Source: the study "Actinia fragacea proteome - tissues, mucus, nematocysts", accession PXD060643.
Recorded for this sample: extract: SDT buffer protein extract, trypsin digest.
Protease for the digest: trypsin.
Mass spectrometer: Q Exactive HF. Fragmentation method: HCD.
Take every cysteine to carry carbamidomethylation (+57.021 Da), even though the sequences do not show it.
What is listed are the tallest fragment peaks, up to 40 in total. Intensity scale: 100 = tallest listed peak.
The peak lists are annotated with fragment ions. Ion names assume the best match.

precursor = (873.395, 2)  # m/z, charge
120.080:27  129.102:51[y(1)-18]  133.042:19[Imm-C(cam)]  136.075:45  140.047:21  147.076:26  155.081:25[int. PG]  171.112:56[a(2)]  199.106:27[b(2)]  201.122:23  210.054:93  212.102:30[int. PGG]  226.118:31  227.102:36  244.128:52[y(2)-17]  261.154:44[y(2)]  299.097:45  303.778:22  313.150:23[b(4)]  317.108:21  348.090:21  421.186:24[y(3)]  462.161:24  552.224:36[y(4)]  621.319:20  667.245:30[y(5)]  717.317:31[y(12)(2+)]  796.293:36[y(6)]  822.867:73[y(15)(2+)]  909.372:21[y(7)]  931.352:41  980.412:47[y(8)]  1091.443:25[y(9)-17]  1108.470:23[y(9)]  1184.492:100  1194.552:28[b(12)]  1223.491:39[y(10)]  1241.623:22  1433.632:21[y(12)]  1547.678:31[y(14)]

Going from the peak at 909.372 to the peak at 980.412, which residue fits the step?
The two peaks differ by 71.040; this matches alanine (A), residue mass 71.037.

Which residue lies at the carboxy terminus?
Residue: lysine (K).

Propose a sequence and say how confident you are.
1. TPGGPLDQAIEDMCNK (99%)

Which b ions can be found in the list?
b2, b4 and b12.

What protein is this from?
Catenin alpha-2-like (LOC116299831, A0A6P8IB19, Actinia tenebrosa), residues 366 to 381.

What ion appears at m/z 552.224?
The peak at m/z 552.224 is the ion y(4), which here means the last 4 residues (MCNK), charge 1+.